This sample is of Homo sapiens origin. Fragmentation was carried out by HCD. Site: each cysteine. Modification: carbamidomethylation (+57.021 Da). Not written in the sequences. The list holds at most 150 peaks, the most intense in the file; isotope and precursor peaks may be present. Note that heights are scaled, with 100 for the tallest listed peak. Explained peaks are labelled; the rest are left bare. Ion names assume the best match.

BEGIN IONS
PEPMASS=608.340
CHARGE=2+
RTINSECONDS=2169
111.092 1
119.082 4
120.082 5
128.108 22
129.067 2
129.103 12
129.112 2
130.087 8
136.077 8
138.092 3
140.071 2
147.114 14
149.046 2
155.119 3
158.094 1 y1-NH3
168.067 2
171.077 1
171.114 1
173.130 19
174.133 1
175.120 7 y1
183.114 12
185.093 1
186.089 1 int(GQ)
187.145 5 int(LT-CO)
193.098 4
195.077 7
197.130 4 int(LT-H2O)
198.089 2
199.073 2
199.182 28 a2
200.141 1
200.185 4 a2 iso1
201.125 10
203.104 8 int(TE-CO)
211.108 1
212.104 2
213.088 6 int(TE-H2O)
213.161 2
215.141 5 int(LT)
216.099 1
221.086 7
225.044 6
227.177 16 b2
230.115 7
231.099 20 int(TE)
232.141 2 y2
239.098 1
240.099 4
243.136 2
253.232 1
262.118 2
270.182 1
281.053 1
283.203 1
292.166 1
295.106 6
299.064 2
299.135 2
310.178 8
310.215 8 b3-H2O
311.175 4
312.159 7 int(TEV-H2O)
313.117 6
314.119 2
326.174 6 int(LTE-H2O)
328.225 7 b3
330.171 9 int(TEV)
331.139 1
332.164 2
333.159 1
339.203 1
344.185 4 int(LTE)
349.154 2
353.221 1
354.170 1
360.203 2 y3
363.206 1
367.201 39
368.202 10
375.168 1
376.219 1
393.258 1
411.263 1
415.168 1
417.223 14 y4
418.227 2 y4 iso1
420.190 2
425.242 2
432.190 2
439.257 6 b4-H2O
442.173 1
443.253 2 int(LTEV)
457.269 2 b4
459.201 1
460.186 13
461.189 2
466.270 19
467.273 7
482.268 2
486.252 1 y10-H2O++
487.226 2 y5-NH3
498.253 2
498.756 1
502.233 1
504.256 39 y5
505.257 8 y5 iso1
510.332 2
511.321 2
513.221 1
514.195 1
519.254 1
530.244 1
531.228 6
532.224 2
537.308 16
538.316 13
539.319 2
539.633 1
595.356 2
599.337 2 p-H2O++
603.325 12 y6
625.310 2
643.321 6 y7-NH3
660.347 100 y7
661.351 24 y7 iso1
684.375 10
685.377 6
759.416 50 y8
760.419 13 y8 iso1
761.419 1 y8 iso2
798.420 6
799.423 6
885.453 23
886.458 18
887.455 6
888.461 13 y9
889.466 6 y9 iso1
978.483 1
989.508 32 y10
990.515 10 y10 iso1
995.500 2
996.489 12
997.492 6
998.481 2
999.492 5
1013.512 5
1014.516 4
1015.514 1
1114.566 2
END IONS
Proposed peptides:
  LLTEVGVSGQGR - 99%
Modifications: none
Elemental formula: C51H90N16O18
Monoisotopic mass: 1214.6619 Da
Share of listed intensity explained: 49%
From protein: Protein unc-45 homolog A (UNC45A, Q9H3U1)
Protein positions: 301-312
Observed mass: 1214.665 Da
Apparently also in the isolation window: VTQSNFAVGYK [z=2] - 147.114 y1, 201.125 b2, 310.178 y2, 367.201 y3, 466.270 y4, 537.308 y5, 684.375 y6, 798.420 y7, 885.453 y8, 1013.512 y9, 1114.566 y10